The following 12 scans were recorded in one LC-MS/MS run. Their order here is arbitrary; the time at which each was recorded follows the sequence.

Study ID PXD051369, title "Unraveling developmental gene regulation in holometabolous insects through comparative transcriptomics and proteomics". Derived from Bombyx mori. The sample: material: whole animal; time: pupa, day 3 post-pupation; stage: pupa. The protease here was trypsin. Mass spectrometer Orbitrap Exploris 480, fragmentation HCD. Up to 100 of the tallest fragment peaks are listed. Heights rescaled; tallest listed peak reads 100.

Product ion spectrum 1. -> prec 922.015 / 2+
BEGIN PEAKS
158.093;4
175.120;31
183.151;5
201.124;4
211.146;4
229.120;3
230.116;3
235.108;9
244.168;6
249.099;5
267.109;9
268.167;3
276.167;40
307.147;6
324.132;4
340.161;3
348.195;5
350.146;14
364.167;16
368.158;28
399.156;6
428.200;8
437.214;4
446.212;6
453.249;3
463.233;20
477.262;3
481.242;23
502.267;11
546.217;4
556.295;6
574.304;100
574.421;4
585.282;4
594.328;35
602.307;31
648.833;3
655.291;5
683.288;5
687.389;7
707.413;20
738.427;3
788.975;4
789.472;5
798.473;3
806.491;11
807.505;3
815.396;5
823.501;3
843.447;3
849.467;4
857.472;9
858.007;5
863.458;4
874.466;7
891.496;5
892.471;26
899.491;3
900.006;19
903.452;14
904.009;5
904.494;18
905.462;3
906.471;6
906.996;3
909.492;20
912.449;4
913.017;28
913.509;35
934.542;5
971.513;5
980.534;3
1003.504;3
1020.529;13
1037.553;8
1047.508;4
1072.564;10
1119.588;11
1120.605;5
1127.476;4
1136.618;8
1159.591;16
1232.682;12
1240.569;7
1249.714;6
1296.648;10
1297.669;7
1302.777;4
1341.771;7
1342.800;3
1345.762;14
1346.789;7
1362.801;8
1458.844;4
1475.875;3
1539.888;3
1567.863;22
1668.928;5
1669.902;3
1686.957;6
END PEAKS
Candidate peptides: {"[Acetyl]-SHTILLVQPGPRPETR": "99%"}
Explained peaks: 158.09 y1-NH3 | 175.12 y1 | 249.10 b2-H2O | 267.11 b2 | 276.17 y2 | 340.16 a3 | 350.15 b3-H2O | 368.16 b3 | 453.25 a4 | 463.23 b4-H2O | 481.24 b4 | 502.27 y4 | 594.33 b5 | 707.41 b6 | 788.98 y14++ | 789.47 y14++ 13C | 806.49 b7 | 891.50 y8-H2O | 892.47 y8-NH3 | 909.49 y8 | 913.02 precursor-H2O++ | 913.51 precursor-NH3++ | 934.54 b8 | 1020.53 y9-NH3 | 1037.55 y9 | 1119.59 y10-NH3 | 1136.62 y10 | 1232.68 y11-NH3 | 1249.71 y11 | 1341.77 b12 | 1345.76 y12-NH3 | 1362.80 y12 | 1458.84 y13-NH3 | 1475.88 y13 | 1567.86 b14 | 1668.93 b15
Elution time: 71.3 minutes

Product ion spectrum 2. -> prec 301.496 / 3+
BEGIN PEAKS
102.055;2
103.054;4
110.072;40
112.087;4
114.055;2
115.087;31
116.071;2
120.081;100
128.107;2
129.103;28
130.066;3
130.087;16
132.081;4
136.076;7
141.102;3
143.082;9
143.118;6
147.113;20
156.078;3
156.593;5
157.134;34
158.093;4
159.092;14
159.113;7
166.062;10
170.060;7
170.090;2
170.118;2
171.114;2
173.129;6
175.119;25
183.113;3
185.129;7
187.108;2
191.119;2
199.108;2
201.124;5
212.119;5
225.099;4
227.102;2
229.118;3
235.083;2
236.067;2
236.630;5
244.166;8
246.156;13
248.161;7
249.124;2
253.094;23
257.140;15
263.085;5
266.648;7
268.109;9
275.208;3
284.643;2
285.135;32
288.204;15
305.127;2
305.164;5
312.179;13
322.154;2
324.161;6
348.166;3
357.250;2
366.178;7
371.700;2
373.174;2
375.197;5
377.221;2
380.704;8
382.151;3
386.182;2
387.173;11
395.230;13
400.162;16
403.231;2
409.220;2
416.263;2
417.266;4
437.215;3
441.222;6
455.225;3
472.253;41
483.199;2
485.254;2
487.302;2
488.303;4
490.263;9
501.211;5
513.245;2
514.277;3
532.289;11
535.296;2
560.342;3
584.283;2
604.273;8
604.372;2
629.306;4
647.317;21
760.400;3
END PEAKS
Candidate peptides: {"AALDHFTK": "99%"}
Explained peaks: 110.07 imm. H | 115.09 a2 | 116.07 y2-NH3++ | 120.08 imm. F | 129.10 y1-H2O | 130.09 y1-NH3 | 143.08 b2 | 147.11 y1 | 248.16 y2 | 266.65 y4++ | 324.16 y5++ | 366.18 internal LDH | 371.70 y6-H2O++ | 377.22 y3-H2O | 380.70 y6++ | 386.18 internal HFT | 395.23 y3 | 400.16 internal DHF | 437.22 internal ALDH | 501.21 internal DHFT | 513.25 internal LDHF | 514.28 y4-H2O | 532.29 y4 | 629.31 y5-H2O | 647.32 y5 | 760.40 y6
Elution time: 37.9 minutes

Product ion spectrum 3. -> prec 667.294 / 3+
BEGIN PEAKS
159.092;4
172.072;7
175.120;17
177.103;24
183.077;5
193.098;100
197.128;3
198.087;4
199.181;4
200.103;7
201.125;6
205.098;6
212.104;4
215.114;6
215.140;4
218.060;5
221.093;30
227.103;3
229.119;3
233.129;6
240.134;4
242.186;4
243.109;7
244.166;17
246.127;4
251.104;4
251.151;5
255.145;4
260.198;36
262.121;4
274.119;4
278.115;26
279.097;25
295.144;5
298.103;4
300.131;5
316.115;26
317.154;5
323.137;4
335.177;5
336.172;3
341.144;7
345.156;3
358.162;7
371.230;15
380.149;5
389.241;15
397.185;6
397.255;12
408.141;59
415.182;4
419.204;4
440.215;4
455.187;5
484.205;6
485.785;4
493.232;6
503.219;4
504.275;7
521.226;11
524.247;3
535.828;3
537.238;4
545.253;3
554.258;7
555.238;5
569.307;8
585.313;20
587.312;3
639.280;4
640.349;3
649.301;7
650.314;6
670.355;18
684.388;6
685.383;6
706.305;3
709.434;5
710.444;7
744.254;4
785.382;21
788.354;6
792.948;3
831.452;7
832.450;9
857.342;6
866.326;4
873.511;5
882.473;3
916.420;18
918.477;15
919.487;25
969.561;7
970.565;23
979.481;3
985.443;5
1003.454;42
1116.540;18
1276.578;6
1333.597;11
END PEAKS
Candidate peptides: {"GYGFGGGAGC[Carbamidomethyl]LSMDTGDHLK": "99%"}
Explained peaks: 172.07 internal GGG | 193.10 a2 | 221.09 b2 | 242.19 y2-H2O | 243.11 internal GGGA | 260.20 y2 | 262.12 internal GFG | 278.12 b3 | 397.26 y3 | 569.31 y5 | 670.36 y6 | 785.38 y7 | 788.35 y16++ | 866.33 b10-H2O | 916.42 y8 | 985.44 y9-H2O | 1003.45 y9 | 1116.54 y10 | 1276.58 y11 | 1333.60 y12
Elution time: 73.7 minutes

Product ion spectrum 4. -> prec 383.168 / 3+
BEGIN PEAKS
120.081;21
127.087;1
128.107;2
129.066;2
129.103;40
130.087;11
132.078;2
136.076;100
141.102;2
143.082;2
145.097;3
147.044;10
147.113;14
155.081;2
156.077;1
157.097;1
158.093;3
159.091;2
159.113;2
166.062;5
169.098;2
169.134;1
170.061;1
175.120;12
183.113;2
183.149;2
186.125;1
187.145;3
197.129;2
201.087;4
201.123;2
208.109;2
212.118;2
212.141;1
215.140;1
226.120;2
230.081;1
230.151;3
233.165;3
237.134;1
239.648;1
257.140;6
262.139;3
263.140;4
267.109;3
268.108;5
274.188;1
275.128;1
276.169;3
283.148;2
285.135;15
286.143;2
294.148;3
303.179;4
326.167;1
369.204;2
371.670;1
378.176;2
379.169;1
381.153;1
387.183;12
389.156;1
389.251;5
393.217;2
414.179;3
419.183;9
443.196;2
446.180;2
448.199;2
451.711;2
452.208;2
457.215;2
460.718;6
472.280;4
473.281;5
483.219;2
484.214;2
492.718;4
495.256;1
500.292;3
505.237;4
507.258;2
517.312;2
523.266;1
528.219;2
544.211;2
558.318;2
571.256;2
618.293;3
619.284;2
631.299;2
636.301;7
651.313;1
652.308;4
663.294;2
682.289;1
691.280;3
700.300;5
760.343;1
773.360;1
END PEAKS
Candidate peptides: {"YFHENYM[Oxidation]K": "99%"}
Explained peaks: 120.08 imm. F | 129.10 y1-H2O | 130.09 y1-NH3 | 136.08 imm. Y | 147.11 y1 | 230.15 y2-CH4SO | 283.15 a2 | 294.15 y2 | 381.15 internal HEN | 387.18 y6-CH4SO++ | 393.22 y3-CH4SO | 414.18 internal FHE | 419.18 y6++ | 448.20 b3 | 457.22 y3 | 460.72 y7-CH4SO++ | 492.72 y7++ | 507.26 y4-CH4SO | 528.22 internal FHEN | 571.26 y4 | 636.30 y5-CH4SO | 663.29 a5 | 682.29 y5-H2O | 691.28 b5 | 700.30 y5 | 773.36 y6-CH4SO
Elution time: 30.8 minutes

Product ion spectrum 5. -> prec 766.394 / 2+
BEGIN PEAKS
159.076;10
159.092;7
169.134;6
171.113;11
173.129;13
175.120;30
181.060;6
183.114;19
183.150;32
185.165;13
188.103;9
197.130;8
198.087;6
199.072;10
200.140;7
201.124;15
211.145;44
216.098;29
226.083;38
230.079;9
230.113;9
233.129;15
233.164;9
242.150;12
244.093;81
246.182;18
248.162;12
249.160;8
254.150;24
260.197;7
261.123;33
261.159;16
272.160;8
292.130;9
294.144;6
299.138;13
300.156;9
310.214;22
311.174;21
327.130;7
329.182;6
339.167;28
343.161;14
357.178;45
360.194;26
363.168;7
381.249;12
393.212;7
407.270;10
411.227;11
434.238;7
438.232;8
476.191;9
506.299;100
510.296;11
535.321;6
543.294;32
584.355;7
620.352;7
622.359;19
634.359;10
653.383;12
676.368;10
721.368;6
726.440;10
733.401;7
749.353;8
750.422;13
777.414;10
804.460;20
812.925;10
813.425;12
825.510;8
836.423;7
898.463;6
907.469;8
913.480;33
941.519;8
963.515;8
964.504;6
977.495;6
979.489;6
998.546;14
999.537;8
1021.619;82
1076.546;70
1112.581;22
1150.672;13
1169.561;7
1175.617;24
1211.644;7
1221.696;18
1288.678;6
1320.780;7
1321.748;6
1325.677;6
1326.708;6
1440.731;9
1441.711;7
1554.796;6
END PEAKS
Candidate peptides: {"ENLVYYQSQFLK": "99%"}
Explained peaks: 216.10 a2 | 226.08 b2-H2O | 244.09 b2 | 260.20 y2 | 329.18 a3 | 339.17 b3-H2O | 357.18 b3 | 363.17 internal SQF | 407.27 y3 | 438.23 b4-H2O | 535.32 y4 | 622.36 y5 | 733.40 y6-NH3 | 750.42 y6 | 913.48 y7 | 1076.55 y8 | 1175.62 y9
Elution time: 88.4 minutes

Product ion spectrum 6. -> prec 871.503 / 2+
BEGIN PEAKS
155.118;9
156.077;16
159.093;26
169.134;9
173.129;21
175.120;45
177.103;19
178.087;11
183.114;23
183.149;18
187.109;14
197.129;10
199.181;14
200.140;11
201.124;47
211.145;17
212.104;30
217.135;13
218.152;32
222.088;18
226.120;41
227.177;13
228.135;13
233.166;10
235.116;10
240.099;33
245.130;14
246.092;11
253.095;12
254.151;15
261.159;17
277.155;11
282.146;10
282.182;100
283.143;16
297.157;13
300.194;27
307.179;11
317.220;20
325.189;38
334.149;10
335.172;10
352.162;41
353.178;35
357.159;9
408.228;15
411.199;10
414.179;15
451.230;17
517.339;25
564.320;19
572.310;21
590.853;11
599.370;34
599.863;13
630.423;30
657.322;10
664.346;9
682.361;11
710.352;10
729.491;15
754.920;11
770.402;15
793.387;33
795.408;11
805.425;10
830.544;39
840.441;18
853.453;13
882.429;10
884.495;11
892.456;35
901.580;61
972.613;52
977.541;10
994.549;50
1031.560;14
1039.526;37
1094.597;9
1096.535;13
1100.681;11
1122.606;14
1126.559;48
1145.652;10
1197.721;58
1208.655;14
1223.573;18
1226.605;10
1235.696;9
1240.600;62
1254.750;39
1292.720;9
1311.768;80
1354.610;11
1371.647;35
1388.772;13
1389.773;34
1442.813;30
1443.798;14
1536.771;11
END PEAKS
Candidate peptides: {"ISVMGGPQAATVLSLVAK": "99%"}
Explained peaks: 173.13 a2 | 183.11 b2-H2O | 200.14 y2-H2O | 201.12 b2 | 212.10 internal GGP | 218.15 y2 | 246.09 internal MGG | 282.18 b3-H2O | 283.14 internal GPQ | 297.16 internal PQA | 300.19 b3 | 317.22 y3 | 517.34 y5 | 590.85 y12-NH3++ | 599.37 y12++ | 630.42 y6 | 729.49 y7 | 770.40 b8 | 830.54 y8 | 901.58 y9 | 972.61 y10 | 1100.68 y11 | 1197.72 y12 | 1208.66 b13-NH3 | 1254.75 y13 | 1311.77 y14 | 1442.81 y15
Elution time: 110.9 minutes

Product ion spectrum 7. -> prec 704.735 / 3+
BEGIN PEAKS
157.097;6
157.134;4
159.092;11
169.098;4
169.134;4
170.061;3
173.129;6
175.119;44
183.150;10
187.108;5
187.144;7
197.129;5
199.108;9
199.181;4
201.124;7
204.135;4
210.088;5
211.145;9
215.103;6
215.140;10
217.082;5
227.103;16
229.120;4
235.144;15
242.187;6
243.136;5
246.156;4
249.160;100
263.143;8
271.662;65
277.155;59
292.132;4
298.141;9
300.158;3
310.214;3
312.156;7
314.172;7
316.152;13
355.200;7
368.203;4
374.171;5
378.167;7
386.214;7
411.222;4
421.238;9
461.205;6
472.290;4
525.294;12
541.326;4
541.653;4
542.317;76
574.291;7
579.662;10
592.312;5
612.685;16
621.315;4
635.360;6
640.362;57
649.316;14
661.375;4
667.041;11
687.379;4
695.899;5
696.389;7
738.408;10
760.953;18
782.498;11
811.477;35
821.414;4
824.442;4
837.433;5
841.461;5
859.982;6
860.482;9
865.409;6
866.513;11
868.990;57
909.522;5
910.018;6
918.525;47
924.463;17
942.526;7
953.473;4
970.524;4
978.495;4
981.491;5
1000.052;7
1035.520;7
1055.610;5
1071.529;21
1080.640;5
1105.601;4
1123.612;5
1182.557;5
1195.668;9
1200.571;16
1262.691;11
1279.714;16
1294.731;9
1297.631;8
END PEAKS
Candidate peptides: {"LYVDTIKPIVEALDPNRR": "99%"}
Explained peaks: 175.12 y1 | 183.15 internal PI-CO | 187.11 internal VD-CO | 187.14 internal TI-CO | 197.13 internal TI-H2O | 201.12 internal VE-CO | 211.15 internal PI | 215.10 internal VD | 215.14 internal TI | 217.08 internal DT | 229.12 internal VE | 235.14 internal YV-CO | 242.19 internal IK | 249.16 a2 | 263.14 internal YV | 271.66 y4++ | 277.16 b2 | 298.14 internal VDT-H2O | 300.16 internal VEA | 310.21 internal PIV | 314.17 internal EAL | 316.15 internal VDT | 368.20 internal PNR | 378.17 internal YVD | 421.24 y7++ | 525.29 y4-NH3 | 542.32 y4 | 574.29 b5-H2O | 579.66 y15+++ | 612.69 y16+++ | 640.36 y11++ | 667.04 y17+++ | 687.38 b6-H2O | 695.90 y12-NH3++ | 760.95 y13++ | 811.48 y14++ | 824.44 y7-NH3 | 841.46 y7 | 859.98 y15-H2O++ | 860.48 y15-NH3++ | 868.99 y15++ | 909.52 y16-H2O++ | 910.02 y16-NH3++ | 918.53 y16++ | 1000.05 y17++ | 1262.69 y11-NH3 | 1279.71 y11
Elution time: 102.3 minutes

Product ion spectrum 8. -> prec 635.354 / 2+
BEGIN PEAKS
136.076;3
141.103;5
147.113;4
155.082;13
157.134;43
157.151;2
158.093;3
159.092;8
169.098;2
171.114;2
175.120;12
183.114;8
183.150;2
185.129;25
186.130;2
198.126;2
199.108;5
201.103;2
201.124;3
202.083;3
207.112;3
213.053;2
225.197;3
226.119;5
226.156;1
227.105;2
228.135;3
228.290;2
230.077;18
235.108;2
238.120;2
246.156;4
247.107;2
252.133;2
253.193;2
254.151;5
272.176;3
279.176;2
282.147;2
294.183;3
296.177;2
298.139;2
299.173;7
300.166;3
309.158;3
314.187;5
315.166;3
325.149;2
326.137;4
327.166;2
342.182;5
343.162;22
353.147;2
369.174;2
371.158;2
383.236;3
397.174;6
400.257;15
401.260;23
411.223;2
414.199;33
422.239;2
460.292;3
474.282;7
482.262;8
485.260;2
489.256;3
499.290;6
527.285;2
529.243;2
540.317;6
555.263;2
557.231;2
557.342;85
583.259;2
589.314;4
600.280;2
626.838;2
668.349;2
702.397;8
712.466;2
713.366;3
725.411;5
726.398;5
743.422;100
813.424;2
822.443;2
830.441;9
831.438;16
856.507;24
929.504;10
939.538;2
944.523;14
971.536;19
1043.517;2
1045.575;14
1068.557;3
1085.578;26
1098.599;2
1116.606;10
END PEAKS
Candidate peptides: {"ALNDIWPTLAR": "99%"}
Explained peaks: 157.13 a2 | 158.09 y1-NH3 | 159.09 imm. W | 171.11 internal PT-CO | 175.12 y1 | 185.13 b2 | 186.13 b2 13C | 199.11 internal PT | 202.08 internal ND-CO | 228.14 internal LN | 230.08 internal ND | 246.16 y2 | 279.18 y5++ | 282.15 b3-NH3 | 299.17 b3 | 343.16 internal LND | 397.17 b4-NH3 | 414.20 b4 | 460.29 y4 | 499.29 a5 | 527.29 b5 | 529.24 internal NDIW | 540.32 y5-NH3 | 557.34 y5 | 626.84 precursor-NH3++ | 713.37 b6 | 725.41 y6-H2O | 726.40 y6-NH3 | 743.42 y6 | 856.51 y7 | 971.54 y8 | 1068.56 y9-NH3 | 1085.58 y9
Elution time: 99.3 minutes

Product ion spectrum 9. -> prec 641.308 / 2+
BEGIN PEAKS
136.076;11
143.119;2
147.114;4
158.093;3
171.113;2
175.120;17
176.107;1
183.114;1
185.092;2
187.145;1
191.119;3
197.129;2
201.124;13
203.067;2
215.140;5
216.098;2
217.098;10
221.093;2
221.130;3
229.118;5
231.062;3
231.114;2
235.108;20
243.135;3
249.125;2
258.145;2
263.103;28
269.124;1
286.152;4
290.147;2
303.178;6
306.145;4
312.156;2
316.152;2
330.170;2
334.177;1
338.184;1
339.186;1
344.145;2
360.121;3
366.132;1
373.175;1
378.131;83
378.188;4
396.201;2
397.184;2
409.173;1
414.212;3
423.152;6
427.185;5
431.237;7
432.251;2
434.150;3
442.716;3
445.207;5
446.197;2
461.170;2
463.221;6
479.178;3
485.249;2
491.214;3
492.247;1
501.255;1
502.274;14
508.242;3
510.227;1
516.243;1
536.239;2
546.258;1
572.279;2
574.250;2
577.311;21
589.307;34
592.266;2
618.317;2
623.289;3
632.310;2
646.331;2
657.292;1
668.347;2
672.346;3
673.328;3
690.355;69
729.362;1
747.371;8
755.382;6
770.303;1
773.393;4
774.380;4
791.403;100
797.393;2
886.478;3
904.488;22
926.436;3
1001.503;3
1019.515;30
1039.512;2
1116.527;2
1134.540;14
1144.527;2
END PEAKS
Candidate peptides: {"FDDLTTSAQQR": "99%"}
Explained peaks: 158.09 y1-NH3 | 175.12 y1 | 187.15 internal LT-CO | 197.13 internal LT-H2O | 201.12 internal DL-CO | 203.07 internal DD-CO | 215.14 internal LT | 229.12 internal DL | 231.06 internal DD | 235.11 a2 | 263.10 b2 | 286.15 y2-NH3 | 303.18 y2 | 344.15 internal DDL | 360.12 b3-H2O | 378.13 b3 | 396.20 y7++ | 414.21 y3-NH3 | 431.24 y3 | 463.22 a4 | 485.25 y4-NH3 | 491.21 b4 | 501.26 y9-H2O++ | 502.27 y4 | 572.28 y5-NH3 | 574.25 b5-H2O | 589.31 y5 | 592.27 b5 | 632.31 precursor-H2O++ | 672.35 y6-H2O | 673.33 y6-NH3 | 690.36 y6 | 773.39 y7-H2O | 774.38 y7-NH3 | 791.40 y7 | 886.48 y8-H2O | 904.49 y8 | 1001.50 y9-H2O | 1019.52 y9 | 1116.53 y10-H2O | 1134.54 y10
Elution time: 45.1 minutes

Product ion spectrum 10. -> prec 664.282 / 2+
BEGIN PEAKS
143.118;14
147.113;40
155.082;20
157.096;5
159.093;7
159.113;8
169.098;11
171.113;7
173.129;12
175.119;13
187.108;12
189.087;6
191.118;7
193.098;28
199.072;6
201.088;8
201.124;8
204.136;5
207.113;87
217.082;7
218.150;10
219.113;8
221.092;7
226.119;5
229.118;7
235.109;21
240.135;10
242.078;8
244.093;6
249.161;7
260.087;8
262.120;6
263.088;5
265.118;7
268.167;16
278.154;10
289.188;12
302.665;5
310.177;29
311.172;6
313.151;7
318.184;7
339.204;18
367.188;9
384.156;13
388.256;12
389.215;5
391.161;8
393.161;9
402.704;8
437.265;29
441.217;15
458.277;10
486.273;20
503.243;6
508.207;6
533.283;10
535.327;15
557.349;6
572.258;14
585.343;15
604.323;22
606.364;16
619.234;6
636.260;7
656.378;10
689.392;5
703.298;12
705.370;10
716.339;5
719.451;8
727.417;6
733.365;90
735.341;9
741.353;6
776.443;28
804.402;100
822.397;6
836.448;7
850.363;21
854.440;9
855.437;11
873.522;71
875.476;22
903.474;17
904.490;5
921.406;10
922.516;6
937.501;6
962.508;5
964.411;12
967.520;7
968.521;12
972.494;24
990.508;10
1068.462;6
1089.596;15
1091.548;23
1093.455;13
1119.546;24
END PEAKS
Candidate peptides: {"AYENFMMMYK": "99%"}
Explained peaks: 147.11 y1 | 207.11 a2 | 235.11 b2 | 310.18 y2 | 441.22 y3 | 572.26 y4 | 703.30 y5 | 850.36 y6 | 964.41 y7 | 1093.46 y8
Apparently also in the isolation window: RQTFAEAVSEPGLAFVAAK, charge 3, m/z 664.69; its peaks: 218.15 y2 | 289.19 y3 | 388.26 y4 | 533.28 b4 | 535.33 y5 | 604.32 b5 | 606.36 y6 | 719.45 y7 | 733.37 b6 | 804.40 b7 | 873.52 y9 | 903.47 b8 | 990.51 b9 | 1089.60 y11 | 1119.55 b10
Elution time: 89.0 minutes

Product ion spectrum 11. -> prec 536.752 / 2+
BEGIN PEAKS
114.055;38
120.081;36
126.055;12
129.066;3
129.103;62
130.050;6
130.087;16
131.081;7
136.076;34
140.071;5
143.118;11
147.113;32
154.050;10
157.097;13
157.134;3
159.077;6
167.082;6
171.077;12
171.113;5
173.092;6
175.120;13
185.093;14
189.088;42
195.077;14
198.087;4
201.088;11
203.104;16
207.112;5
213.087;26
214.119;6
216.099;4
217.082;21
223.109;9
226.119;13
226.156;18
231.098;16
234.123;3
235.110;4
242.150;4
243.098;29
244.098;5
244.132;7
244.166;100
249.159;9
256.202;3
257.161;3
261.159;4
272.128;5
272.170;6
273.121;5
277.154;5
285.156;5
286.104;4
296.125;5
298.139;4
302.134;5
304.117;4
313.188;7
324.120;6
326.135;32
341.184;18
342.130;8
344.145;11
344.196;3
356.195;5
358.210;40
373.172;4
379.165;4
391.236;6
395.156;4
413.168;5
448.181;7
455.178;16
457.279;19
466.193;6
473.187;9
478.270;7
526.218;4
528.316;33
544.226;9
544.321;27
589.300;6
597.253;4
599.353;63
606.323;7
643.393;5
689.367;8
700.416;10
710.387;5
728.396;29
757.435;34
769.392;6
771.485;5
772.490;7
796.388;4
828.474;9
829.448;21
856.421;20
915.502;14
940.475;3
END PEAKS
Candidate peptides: {"SESYQSFPK": "99%"}
Explained peaks: 120.08 imm. F | 129.10 y1-H2O | 130.09 y1-NH3 | 136.08 imm. Y | 147.11 y1 | 189.09 a2 | 217.08 b2 | 226.16 y2-H2O | 244.17 y2 | 286.10 b3-H2O | 304.12 b3 | 379.17 internal SYQ | 391.24 y3 | 466.19 internal SYQS | 478.27 y4 | 589.30 y5-NH3 | 606.32 y5 | 769.39 y6 | 856.42 y7
Elution time: 44.0 minutes

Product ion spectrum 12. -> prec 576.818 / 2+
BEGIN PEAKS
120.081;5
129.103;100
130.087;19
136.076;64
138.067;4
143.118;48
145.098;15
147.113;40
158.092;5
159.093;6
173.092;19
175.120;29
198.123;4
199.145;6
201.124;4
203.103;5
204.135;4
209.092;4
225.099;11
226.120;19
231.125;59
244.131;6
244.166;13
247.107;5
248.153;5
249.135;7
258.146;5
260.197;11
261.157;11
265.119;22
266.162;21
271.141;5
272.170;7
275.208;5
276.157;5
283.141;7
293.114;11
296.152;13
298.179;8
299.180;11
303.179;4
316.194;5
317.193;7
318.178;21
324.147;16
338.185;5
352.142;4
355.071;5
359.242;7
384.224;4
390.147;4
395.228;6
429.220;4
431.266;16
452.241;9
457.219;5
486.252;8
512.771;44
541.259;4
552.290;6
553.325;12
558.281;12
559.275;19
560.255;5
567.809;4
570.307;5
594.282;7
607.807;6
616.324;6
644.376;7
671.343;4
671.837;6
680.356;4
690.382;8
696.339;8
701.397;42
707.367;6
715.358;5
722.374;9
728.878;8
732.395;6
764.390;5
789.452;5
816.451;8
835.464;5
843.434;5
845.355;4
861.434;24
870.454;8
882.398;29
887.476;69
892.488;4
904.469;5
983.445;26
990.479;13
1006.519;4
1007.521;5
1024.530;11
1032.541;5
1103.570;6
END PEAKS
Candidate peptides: {"KHWGGGVLGNK": "99%"}
Explained peaks: 129.10 y1-H2O | 130.09 y1-NH3 | 147.11 y1 | 159.09 imm. W | 244.13 y2-NH3 | 248.15 b2-H2O | 249.14 b2-NH3 | 261.16 y2 | 266.16 b2 | 271.14 internal GGGV | 318.18 y3 | 384.22 internal VLGN | 431.27 y4 | 452.24 b3 | 512.77 y10++ | 567.81 precursor-H2O++ | 644.38 y7 | 701.40 y8 | 722.37 b7 | 835.46 b8 | 870.45 y9-NH3 | 887.48 y9 | 892.49 b9 | 1006.52 b10 | 1007.52 b10 13C | 1024.53 y10
Elution time: 32.5 minutes